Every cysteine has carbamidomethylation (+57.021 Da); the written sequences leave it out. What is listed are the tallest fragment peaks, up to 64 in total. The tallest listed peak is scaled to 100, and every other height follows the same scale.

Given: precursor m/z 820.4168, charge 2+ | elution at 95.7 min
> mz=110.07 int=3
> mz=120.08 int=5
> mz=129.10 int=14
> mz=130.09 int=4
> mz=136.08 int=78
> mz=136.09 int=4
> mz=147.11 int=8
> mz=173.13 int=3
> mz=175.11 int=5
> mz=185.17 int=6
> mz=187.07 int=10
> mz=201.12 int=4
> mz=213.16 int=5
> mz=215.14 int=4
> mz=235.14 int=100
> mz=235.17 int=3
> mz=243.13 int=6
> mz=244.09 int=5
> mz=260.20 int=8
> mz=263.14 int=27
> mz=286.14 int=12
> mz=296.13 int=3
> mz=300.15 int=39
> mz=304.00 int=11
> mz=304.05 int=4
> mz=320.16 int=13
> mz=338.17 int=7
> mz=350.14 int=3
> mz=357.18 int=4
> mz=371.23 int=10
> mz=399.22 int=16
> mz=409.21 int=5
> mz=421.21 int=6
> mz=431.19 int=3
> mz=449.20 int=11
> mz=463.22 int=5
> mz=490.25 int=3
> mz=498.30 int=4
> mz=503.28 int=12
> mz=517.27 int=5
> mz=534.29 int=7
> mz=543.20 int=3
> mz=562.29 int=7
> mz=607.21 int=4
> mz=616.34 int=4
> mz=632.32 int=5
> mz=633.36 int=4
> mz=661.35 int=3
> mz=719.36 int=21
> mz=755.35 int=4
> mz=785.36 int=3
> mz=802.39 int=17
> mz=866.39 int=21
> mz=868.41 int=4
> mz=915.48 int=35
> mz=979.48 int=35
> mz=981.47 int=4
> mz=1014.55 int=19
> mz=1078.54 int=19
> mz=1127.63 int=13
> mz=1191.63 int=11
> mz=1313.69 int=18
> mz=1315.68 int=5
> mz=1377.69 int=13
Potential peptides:
#1 YVGELVIM[Oxidation]SENELK - 99%
PTMs: oxidation on M8
Calculated mass: 1638.8175 Da
Precursor error: +1.0 ppm
Protein: DNA-directed RNA polymerase subunit alpha (rpoA, A0AAI8QGM9)
Taxon: Helicobacter cinaedi
Observed mass: 1638.819 Da
Order not shown by the fragments: Y1-V2, N11-E12
Matched peaks: 129.10 (y1-H2O+); 130.09 (y1-NH3+); 136.08 (Y immonium); 147.11 (y1+); 185.17 (internal-LV-CO); 187.07 (internal-GE); 213.16 (internal-LV); 215.14 (internal-EL-CO); 235.14 (a2+); 243.13 (internal-EL); 244.09 (internal-EN); 260.20 (y2+); 263.14 (b2+); 286.14 (internal-VGE); 300.15 (internal-GEL); 320.16 (b3+); 357.18 (internal-NEL); 371.23 (y3-H2O+); 399.22 (internal-VGEL); 421.21 (a4+); 431.19 (b4-H2O+); 449.20 (b4+); 490.25 (y8++); 503.28 (y4+); 534.29 (a5+); 562.29 (b5+); 632.32 (y5+); 633.36 (a6+); 661.35 (b6+); 719.36 (y6+); 802.39 (y7-CH4SO+); 866.39 (y7+); 915.48 (y8-CH4SO+); 979.48 (y8+); 1014.55 (y9-CH4SO+); 1078.54 (y9+); 1127.63 (y10-CH4SO+); 1191.63 (y10+); 1313.69 (y12-CH4SO+); 1377.69 (y12+)

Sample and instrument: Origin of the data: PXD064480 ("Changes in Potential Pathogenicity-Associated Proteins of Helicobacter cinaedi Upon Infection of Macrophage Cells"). Sample: Helicobacter cinaedi CCUG 18818 = ATCC BAA-847. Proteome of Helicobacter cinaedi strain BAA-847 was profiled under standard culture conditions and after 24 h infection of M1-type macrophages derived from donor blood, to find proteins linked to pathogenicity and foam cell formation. Sample conditions: strain: ATCC BAA-847. Protease for the digest: trypsin. Instrument: Q Exactive HF.